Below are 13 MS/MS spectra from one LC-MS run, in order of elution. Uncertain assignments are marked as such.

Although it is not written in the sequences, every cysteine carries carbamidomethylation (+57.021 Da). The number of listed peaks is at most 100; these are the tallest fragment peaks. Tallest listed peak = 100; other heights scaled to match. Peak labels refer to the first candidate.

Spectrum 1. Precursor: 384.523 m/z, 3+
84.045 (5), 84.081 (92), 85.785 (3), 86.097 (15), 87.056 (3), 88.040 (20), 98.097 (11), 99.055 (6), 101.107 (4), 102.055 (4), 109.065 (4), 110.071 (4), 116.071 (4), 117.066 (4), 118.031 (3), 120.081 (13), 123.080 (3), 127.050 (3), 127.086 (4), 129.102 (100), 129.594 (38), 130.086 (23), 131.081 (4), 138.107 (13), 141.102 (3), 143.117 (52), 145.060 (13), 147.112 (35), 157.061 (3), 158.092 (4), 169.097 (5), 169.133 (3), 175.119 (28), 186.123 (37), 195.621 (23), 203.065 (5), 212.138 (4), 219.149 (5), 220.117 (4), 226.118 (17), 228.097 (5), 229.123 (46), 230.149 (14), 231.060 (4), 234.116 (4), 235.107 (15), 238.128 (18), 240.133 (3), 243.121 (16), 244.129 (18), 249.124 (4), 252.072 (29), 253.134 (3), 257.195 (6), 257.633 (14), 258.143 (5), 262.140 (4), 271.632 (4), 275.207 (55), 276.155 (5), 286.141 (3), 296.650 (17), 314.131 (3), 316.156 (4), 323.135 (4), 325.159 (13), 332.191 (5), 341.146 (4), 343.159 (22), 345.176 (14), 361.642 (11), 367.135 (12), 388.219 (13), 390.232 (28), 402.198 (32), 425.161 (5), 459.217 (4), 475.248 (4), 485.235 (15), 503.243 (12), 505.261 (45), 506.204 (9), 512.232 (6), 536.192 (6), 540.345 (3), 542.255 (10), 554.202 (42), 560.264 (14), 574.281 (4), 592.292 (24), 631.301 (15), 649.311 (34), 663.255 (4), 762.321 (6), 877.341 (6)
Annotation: {"147.112": "y1 +K", "275.207": "y2 +K", "138.107": "y2 2+", "390.232": "y3 +D", "195.621": "y3 2+", "505.261": "y4 +D", "253.134": "y4 2+", "592.292": "y5 +S", "296.650": "y5 2+", "649.311": "y6 +G", "325.159": "y6 2+", "230.149": "b2 +SK[+14.0157]", "345.176": "b3 +D", "402.198": "b4 +G", "503.243": "b5 +T", "560.264": "b6 +G", "762.321": "b8 +SD", "877.341": "b9 +D", "129.102": "y1-H2O", "130.086": "y1-NH3", "257.195": "y2-H2O", "129.594": "y2-NH3 2+", "244.129": "y4-H2O 2+", "574.281": "y5-H2O", "631.301": "y6-H2O", "316.156": "y6-H2O 2+", "212.138": "b2-H2O", "485.235": "b5-H2O", "243.121": "b5-H2O 2+", "542.255": "b6-H2O", "271.632": "b6-H2O 2+", "475.248": "a5", "84.081": "Imm-K-NH3", "88.040": "Imm-D", "101.107": "Imm-K"}
Putative IDs:
- SK[+14.0157]DGTGSDDKK: 85%
Mods: methylation on K2
Share of listed intensity explained: 56%

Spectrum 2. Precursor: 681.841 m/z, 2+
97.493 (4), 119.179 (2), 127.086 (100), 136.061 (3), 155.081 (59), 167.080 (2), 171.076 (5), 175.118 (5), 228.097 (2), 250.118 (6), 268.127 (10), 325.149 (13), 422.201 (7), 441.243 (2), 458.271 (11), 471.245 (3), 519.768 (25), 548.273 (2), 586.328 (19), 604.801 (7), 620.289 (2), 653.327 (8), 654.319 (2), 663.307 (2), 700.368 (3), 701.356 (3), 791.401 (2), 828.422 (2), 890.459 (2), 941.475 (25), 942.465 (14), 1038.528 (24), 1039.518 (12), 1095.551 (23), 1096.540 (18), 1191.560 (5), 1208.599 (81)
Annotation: {"175.118": "y1 +R", "458.271": "y4 +P[+15.9949]GL", "586.328": "y6 +GA", "700.368": "y7 +N", "828.422": "y9 +GA", "941.475": "y10 +P[+15.9949]", "471.245": "y10 2+", "1038.528": "y11 +P", "519.768": "y11 2+", "1095.551": "y12 +G", "548.273": "y12 2+", "1208.599": "y13 +P[+15.9949]", "604.801": "y13 2+", "653.327": "y14 2+ +P", "155.081": "b2 +GP", "268.127": "b3 +P[+15.9949]", "325.149": "b4 +G", "422.201": "b5 +P", "663.307": "b8 +P[+15.9949]GA", "441.243": "y4-NH3", "1191.560": "y13-NH3", "250.118": "b3-H2O", "127.086": "a2", "171.076": "int. P[+15.9949]G"}
Putative IDs:
- GPP[+15.9949]GPP[+15.9949]GANGAP[+15.9949]GLR: 75%

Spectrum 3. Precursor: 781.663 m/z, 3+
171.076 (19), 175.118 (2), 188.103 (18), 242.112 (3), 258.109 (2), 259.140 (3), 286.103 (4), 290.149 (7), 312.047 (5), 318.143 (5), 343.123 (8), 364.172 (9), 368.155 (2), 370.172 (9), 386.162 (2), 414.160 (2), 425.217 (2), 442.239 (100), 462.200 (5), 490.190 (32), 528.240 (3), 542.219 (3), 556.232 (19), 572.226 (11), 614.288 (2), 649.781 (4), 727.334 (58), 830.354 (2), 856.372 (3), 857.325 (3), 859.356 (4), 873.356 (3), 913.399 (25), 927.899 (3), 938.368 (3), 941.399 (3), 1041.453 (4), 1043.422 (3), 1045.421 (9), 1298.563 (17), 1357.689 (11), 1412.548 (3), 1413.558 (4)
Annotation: {"175.118": "y1 +R", "442.239": "y4 +P[+15.9949]GP", "614.288": "y6 +GD", "727.334": "y7 +P[+15.9949]", "364.172": "y7 2+", "856.372": "y8 +E", "913.399": "y9 +G", "1041.453": "y10 +Q", "1298.563": "y13 +P[+15.9949]GS", "649.781": "y13 2+", "286.103": "b3 +GDP[+15.9949]", "343.123": "b4 +G", "490.190": "b5 +F", "859.356": "b9", "1045.421": "b11 +GE", "425.217": "y4-NH3", "556.232": "y11-NH3 2+", "1413.558": "b15-NH3", "258.109": "a3", "462.200": "a5", "171.076": "int. P[+15.9949]G", "242.112": "int. P[+15.9949]GA", "318.143": "int. P[+15.9949]GF", "370.172": "int. P[+15.9949]GAQ", "572.226": "int. P[+15.9949]GSQGE"}
Putative IDs:
- GDP[+15.9949]GFP[+15.9949]GAQGEP[+15.9949]GSQGEP[+15.9949]GDP[+15.9949]GPR: 65%

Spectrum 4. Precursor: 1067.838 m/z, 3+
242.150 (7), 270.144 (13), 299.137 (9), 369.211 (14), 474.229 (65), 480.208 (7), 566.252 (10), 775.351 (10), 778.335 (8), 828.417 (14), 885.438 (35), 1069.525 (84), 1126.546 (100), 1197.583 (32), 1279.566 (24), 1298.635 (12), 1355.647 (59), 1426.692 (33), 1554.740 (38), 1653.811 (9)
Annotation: {"474.229": "y4", "828.417": "y8", "885.438": "y9 +G", "1069.525": "y11 +PS", "1126.546": "y12 +G", "1197.583": "y13 +A", "1298.635": "y14 +T", "1355.647": "y15 +G", "1426.692": "y16 +A", "1554.740": "y18 +GA", "1653.811": "y19 +V", "299.137": "b4", "566.252": "b7 +PP[+15.9949]G", "1279.566": "b14", "270.144": "int. P[+15.9949]GV", "369.211": "int. P[+15.9949]GVV"}
Putative IDs:
- GPSGPP[+15.9949]GP[+15.9949]DGNKGEP[+15.9949]GVVGAAGTAGPSGPSGLP[+15.9949]GER: 25%
- GPSGP[+15.9949]P[+15.9949]GPDGNKGEP[+15.9949]GVVGAAGTAGPSGPSGLP[+15.9949]GER: 10%

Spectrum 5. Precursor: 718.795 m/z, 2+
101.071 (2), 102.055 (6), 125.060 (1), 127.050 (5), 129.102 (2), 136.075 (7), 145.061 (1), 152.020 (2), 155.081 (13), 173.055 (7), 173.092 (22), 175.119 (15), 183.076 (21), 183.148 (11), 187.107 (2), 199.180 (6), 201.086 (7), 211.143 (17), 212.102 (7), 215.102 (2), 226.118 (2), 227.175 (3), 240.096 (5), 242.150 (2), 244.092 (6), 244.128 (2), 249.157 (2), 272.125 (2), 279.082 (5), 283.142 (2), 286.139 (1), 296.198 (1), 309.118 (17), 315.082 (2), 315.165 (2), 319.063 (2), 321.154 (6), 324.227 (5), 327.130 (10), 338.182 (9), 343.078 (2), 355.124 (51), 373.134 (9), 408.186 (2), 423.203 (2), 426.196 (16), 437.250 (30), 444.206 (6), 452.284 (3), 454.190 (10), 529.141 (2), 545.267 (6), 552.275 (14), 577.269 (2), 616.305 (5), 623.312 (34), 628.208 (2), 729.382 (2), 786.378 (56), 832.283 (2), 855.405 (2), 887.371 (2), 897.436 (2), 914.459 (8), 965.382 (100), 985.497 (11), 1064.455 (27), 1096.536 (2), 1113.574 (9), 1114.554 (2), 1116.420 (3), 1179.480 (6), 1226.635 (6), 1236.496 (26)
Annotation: nothing assigned
Putative IDs: unknown

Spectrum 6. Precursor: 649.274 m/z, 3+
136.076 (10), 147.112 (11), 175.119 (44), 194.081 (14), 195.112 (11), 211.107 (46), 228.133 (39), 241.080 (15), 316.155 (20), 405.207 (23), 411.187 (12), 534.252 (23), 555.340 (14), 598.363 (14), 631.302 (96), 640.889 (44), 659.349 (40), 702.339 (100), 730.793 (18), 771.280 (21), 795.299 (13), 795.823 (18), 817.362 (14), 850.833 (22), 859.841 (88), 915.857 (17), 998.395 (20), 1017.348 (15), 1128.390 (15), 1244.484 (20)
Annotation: {"175.119": "y1 +R", "405.207": "y3 +TE", "534.252": "y4 +E", "631.302": "y5 +P", "316.155": "y5 2+", "702.339": "y6 +A", "817.362": "y7 +D", "730.793": "y12 2+", "859.841": "y14 2+ +EE", "228.133": "b2 +VQ", "998.395": "b8", "1244.484": "b10 +MD", "850.833": "y14-H2O 2+", "211.107": "b2-NH3"}
Putative IDs:
- VQEEFDIDMDAPETER and a sodium ion in place of a proton (+21.982 Da), position not fixed by the fragments: 90%

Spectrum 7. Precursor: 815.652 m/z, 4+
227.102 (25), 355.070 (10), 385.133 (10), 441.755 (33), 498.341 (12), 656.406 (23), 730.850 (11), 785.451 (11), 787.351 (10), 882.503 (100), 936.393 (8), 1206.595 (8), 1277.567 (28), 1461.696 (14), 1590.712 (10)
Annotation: {"498.341": "y4", "656.406": "y6 +SA", "785.451": "y7 +E", "882.503": "y8 +P", "441.755": "y8 2+", "787.351": "b8", "227.102": "int. PE", "385.133": "int. PGDD"}
Putative IDs:
- ASLEEEGAPGDDPSGRPATPELAEPESAPILR as its M+1 isotope: 60%

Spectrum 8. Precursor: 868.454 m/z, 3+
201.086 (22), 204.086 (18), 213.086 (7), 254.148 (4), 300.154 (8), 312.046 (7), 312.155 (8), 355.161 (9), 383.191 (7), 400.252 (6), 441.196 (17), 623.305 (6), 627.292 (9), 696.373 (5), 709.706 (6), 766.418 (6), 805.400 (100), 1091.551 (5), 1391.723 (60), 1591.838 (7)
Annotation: {"400.252": "y4", "766.418": "y7 +HQT", "1391.723": "y13", "1591.838": "y15 +SL", "201.086": "b2 +AE", "300.154": "b3 +V", "1091.551": "y10-NH3", "383.191": "b4-H2O", "213.086": "int. PD", "254.148": "int. PGV", "312.155": "int. PDV", "441.196": "int. PDVE", "627.292": "int. PDVEVS"}
Putative IDs:
- AEVTAPDVEVSLPSVQVDHQTPGVK as its M+1 isotope: 90%
Mods: none
Share of listed intensity explained: 53%

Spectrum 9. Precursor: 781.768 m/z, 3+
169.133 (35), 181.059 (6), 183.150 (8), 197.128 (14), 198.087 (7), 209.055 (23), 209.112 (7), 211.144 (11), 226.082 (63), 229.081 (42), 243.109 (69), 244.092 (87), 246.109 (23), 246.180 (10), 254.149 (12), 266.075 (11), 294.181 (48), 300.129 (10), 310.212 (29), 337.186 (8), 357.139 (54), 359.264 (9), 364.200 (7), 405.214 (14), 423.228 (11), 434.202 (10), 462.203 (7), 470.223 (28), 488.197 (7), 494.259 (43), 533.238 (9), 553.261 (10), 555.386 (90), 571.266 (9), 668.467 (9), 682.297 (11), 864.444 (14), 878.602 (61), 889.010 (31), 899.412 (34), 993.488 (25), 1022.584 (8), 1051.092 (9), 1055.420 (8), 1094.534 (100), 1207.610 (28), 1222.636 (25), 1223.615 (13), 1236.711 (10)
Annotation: {"246.180": "y2 +VK", "359.264": "y3 +L", "555.386": "y5 +PV", "668.467": "y6 +L", "878.602": "y8 +PI", "1236.711": "y11 +N[+0.9840]QD", "889.010": "y16 2+", "1022.584": "y19 2+ +PVA", "1051.092": "y20 2+ +G", "243.109": "b2 +NQ", "300.129": "b3 +G", "226.082": "b2-NH3", "254.149": "int. GPV", "310.212": "int. LPV", "494.259": "int. PVAPE"}
Putative IDs:
- NQGPVAPESVKN[+0.9840]QDPILPVLVK: 65%
- NQGPVAPESVKNQ[+0.9840]DPILPVLVK: 25%

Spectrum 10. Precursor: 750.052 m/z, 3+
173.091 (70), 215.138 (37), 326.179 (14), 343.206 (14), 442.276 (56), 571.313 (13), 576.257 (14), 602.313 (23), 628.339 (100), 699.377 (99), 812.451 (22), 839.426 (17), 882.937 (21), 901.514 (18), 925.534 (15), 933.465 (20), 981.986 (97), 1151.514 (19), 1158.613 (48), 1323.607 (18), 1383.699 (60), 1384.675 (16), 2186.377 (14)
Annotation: {"343.206": "y3 +PAR", "442.276": "y4 +V", "699.377": "y7 +AGE", "812.451": "y8 +L", "925.534": "y9 +L", "839.426": "y17 2+", "882.937": "y18 2+ +S", "933.465": "y19 2+ +T", "981.986": "y20 2+ +P", "173.091": "b2 +TA", "571.313": "b6", "628.339": "b7 +G", "1323.607": "b14", "326.179": "y3-NH3"}
Putative IDs:
- TALPTSGSSAGELELLAGEVPAR with a sodium ion in place of a proton (+21.982 Da); the site is not settled: 90%

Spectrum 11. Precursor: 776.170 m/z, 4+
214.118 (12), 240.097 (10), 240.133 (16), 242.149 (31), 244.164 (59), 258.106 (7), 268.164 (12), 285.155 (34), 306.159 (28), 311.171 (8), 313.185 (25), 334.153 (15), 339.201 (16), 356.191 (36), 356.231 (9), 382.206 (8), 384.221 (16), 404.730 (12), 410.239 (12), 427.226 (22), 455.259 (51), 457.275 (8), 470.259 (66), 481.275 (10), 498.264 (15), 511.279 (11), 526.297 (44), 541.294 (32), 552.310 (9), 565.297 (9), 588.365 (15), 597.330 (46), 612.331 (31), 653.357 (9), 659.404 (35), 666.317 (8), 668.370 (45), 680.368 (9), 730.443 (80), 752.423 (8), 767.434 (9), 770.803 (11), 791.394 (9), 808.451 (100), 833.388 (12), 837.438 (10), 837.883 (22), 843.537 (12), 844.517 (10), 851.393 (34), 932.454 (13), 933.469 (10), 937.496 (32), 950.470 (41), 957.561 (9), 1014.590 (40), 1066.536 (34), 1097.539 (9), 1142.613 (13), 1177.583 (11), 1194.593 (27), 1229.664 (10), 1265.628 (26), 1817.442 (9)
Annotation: {"244.164": "y2 +PK", "470.259": "y4 +PE", "541.294": "y5 +A", "612.331": "y6 +A", "808.451": "y8 +PV", "404.730": "y8 2+", "937.496": "y9 +E", "1066.536": "y10 +E", "1194.593": "y11 +Q", "1265.628": "y12 +A", "242.149": "b3 +AVA", "313.185": "b4 +A", "384.221": "b5 +A", "455.259": "b6 +A", "526.297": "b7 +A", "597.330": "b8 +A", "668.370": "b9 +A", "767.434": "b10 +V", "214.118": "int. AAA", "240.097": "int. QE-H2O", "240.133": "int. PAA", "258.106": "int. QE", "268.164": "int. PVA", "285.155": "int. AAAA", "339.201": "int. PAAV", "410.239": "int. PAAVA", "481.275": "int. PAAVAA", "565.297": "int. PVAAPE"}
Putative IDs:
- AVAAAAAAAVTPAAVAAATTTLAQEEPVAAPEPK as its M+1 isotope: 99%
Mods: none
Share of listed intensity explained: 57%

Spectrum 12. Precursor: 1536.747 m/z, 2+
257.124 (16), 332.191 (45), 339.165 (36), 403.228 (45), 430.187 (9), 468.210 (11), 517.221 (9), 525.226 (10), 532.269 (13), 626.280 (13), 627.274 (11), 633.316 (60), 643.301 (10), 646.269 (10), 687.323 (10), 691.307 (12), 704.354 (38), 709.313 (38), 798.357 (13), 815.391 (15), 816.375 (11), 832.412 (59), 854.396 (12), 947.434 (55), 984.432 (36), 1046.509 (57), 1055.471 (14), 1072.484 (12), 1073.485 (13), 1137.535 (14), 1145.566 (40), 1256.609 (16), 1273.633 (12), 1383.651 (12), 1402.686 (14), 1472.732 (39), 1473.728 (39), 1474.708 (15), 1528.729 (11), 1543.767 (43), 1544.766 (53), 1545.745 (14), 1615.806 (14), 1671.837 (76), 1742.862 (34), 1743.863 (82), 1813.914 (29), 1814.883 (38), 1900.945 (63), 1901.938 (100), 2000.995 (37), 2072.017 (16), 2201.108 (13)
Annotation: {"332.191": "y3 +GQK", "403.228": "y4 +A", "532.269": "y5 +E", "633.316": "y6 +T", "704.354": "y7 +A", "832.412": "y8 +Q", "947.434": "y9 +D", "1046.509": "y10 +V", "1145.566": "y11 +V", "1273.633": "y12 +Q", "1472.732": "y14 +AQ", "1543.767": "y15 +A", "1671.837": "y17 +GA", "1742.862": "y18 +A", "1813.914": "y19 +A", "1900.945": "y20 +S", "257.124": "b2 +QQ", "643.301": "b6", "1072.484": "b10", "1528.729": "b16", "687.323": "y7-NH3", "815.391": "y8-NH3", "1256.609": "y12-NH3", "339.165": "b3-NH3", "468.210": "b4-NH3", "525.226": "b5-NH3", "626.280": "b6-NH3", "854.396": "b8-H2O", "984.432": "b9-NH3", "1055.471": "b10-NH3", "1073.485": "b10 13C", "1473.728": "y14 13C", "1544.766": "y15 13C", "1743.863": "y18 13C", "1901.938": "y20 13C"}
Putative IDs:
- QQVEGTTQEAVSAAGAAAQQVVDQATEAGQK as its M+1 isotope: 90%
Mods: none
Share of listed intensity explained: 80%

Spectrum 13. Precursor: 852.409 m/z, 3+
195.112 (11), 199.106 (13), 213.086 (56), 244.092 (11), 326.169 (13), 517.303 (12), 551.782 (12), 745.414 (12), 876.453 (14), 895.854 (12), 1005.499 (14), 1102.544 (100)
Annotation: {"517.303": "y5", "745.414": "y7 +LD", "876.453": "y8 +M", "1005.499": "y9 +E", "1102.544": "y10 +P", "551.782": "y10 2+", "213.086": "int. PD", "326.169": "int. PDL"}
Putative IDs:
- DFYKN[+0.9840]GTVMAPDLPEMLDLAGTR: 60%

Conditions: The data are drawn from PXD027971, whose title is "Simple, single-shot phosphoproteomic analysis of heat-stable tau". Species in the dataset: Macaca mulatta and Rattus norvegicus. Sample details: material: dorsolateral prefrontal cortex; time: 7 years of age; age group: young; extract: heat-stable fraction, total lysate (unenriched). Proteins were cut into peptides with trypsin. Note that the instrument was Q Exactive.